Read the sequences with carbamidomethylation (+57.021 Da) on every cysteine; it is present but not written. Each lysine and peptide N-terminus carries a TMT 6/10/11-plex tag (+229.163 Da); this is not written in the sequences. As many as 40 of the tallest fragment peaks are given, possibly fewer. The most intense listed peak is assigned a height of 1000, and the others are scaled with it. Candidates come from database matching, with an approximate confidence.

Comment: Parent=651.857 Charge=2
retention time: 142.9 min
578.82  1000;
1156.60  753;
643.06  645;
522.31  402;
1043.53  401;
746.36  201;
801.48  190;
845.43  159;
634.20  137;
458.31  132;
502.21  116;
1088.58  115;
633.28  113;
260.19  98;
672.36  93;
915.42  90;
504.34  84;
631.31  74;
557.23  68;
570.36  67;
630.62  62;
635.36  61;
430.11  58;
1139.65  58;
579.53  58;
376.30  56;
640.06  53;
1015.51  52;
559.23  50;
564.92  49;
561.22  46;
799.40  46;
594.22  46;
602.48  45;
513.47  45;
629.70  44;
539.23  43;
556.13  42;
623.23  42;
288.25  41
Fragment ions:
  260.19 y2 +LQ
  502.21 y4 +NQ
  631.31 y5 +E
  845.43 y7 +TL
  458.31 b2 +EV
  559.23 b3 +T
  672.36 b4 +L
  801.48 b5 +E
  915.42 b6 +N
  1043.53 b7 +Q
  1156.60 b8 +L
  1139.65 b8-NH3
  1015.51 a7
  643.06 p-H2O^2
Rank 1: EVTLENQLQ
Assignment confidence: very strong
Modified residues: only the fixed ones; Chemical formula: C53[13C]4H96N13[15N]O20; Monoisotopic mass: 1301.7030 Da; Explained intensity: 49%; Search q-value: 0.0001; Protein match: Serine--tRNA ligase, cytoplasmic (Sars1, Q6P799); Residues: 497-505; Protein's organism: Rattus norvegicus; Observed mass: 1301.699 Da; Specificity: one end was not made by the enzyme; Order taken from the database: E1-V2

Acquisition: Taxon: Rattus norvegicus. The sample: strain: Han Wistar (RjHan:WI); time: 12 weeks on diet; diet: CDAA and CSAA animals mixed in one TMT plex. The digesting enzyme was trypsin. MS instrument: Orbitrap Fusion Lumos | fragmentation: CID. Fragments were measured at unit resolution, so match them within 0.5 m/z.